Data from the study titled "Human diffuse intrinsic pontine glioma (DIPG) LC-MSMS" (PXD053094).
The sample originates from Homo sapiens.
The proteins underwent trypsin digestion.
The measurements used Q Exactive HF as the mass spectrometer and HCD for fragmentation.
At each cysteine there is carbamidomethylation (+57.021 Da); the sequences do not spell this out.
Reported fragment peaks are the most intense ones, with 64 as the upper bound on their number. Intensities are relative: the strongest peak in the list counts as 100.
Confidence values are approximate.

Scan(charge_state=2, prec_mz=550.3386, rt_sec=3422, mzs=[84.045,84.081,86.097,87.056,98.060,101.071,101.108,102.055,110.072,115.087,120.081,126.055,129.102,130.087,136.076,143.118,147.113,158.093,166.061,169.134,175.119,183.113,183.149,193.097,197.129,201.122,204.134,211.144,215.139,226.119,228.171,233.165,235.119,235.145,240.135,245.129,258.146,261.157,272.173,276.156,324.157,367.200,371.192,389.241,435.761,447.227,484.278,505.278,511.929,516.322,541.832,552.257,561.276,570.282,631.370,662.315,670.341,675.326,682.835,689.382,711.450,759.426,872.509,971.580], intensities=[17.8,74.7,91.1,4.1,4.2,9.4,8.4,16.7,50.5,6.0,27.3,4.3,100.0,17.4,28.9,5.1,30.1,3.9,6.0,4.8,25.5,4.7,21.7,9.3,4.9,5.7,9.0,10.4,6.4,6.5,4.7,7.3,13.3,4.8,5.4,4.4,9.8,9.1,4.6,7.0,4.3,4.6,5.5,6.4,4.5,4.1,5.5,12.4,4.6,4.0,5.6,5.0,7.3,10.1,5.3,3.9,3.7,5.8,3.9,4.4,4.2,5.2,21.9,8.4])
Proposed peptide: KVLQEILEK, high, 99%
Modified residues: none
Theoretical neutral mass: 1098.6649 Da
Precursor mass error: -2.0 ppm
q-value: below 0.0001
Taxon: Homo sapiens
Neutral mass: 1098.663 Da
Matched peaks: immonium E-H2O (84.045) | immonium K-NH3 (84.081) | immonium L/I (86.097) | immonium Q (101.071) | a1 (101.108) | immonium E (102.055) | y1-H2O (129.102) | y1-NH3 (130.087) | y1 (147.113) | b2-NH3 (211.144) | b2 (228.171) | y2-H2O (258.146) | y2 (276.156) | int LQE (371.192) | y3 (389.241) | int LQEI (484.278) | prec-NH3^2 (541.832) | y5 (631.370) | b6 (711.450) | y6 (759.426) | y7 (872.509) | y8 (971.580)